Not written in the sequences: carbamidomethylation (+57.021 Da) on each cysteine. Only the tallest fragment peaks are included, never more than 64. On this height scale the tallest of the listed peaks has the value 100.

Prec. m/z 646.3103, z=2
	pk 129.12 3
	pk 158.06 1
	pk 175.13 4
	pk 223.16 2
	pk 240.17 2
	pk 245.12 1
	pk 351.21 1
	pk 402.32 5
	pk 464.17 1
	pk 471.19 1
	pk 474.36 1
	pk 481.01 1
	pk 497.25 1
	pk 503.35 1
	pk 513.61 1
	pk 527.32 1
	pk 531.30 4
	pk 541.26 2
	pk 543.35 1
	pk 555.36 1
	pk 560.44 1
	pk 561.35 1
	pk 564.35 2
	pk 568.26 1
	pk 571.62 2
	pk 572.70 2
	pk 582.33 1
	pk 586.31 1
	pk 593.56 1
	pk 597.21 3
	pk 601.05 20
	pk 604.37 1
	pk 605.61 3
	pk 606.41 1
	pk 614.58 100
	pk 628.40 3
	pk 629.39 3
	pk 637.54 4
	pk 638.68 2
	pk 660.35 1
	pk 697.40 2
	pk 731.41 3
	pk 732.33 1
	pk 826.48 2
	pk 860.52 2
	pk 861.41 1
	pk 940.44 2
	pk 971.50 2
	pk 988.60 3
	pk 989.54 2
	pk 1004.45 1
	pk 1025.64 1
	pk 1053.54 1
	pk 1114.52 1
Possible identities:
* M[Oxidation]RQEAEEGGIR | very high, 99%
Calculated monoisotopic mass: 1290.5986 Da; Precursor mass error: +5.7 ppm; Matched intensity: 14%; From protein: Present in the outer mitochondrial membrane proteome 10 (Tb11.01.4740, Q382L8); Taxon: Trypanosoma brucei; Neutral mass: 1290.606 Da; Order taken from the database: M1-R2, A5-E6, G8-I10
Assignments: 175.13 (y(1)) | 402.32 (y(4)) | 531.30 (y(5)) | 637.54 (p-18^2) | 731.41 (y(7)) | 732.33 (y(7) 13C) | 860.52 (y(8)) | 861.41 (y(8) 13C) | 988.60 (y(9)) | 989.54 (y(9) 13C)

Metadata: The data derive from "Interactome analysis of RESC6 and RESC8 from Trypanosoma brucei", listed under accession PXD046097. The sample material stems from Trypanosoma brucei. Experimental condition: strain: procyclic form 29-13; material: mitochondrial extract; extract: streptavidin pulldown of biotinylated proteins; genotype: RESC8-TurboID, RESC14 RNAi. Cleavage enzyme: trypsin. Precursors were fragmented using HCD; instrument: Orbitrap Fusion Lumos. Fragment masses are of low resolution, good to about 0.5 m/z.